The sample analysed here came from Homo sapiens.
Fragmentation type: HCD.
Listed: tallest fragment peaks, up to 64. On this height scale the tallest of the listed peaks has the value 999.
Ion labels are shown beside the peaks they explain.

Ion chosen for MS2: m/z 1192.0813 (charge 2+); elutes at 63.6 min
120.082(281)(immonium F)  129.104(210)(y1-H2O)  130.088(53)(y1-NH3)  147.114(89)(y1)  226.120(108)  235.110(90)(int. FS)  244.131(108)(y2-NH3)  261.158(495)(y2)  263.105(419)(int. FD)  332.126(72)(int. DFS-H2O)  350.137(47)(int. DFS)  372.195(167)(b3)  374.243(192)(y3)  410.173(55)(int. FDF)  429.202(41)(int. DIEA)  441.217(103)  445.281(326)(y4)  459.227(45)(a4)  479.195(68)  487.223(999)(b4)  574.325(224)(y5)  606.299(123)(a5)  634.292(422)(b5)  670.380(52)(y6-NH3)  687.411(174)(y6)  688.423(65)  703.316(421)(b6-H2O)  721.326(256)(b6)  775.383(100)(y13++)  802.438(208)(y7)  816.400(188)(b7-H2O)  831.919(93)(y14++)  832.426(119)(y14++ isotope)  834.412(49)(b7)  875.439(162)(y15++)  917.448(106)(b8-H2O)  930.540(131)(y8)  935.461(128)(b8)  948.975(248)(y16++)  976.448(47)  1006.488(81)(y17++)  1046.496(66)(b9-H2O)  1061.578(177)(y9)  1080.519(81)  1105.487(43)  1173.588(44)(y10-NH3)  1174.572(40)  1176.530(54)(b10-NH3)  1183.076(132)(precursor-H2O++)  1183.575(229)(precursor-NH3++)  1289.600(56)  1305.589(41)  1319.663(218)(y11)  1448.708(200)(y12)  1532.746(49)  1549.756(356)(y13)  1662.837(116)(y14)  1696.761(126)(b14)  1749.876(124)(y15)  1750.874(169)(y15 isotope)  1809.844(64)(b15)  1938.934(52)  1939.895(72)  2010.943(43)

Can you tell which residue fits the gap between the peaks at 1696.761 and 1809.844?
Difference 113.083, in line with leucine or isoleucine (L/I) (residue mass 113.084).

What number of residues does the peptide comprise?
It has 20 residues.

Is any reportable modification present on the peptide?
Yes. Mods: cyclisation to pyroglutamate on the N-terminus.

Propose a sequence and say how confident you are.
(-17.03)-QIFDFSLTEEEMKDIEALNK
Conf.: 99%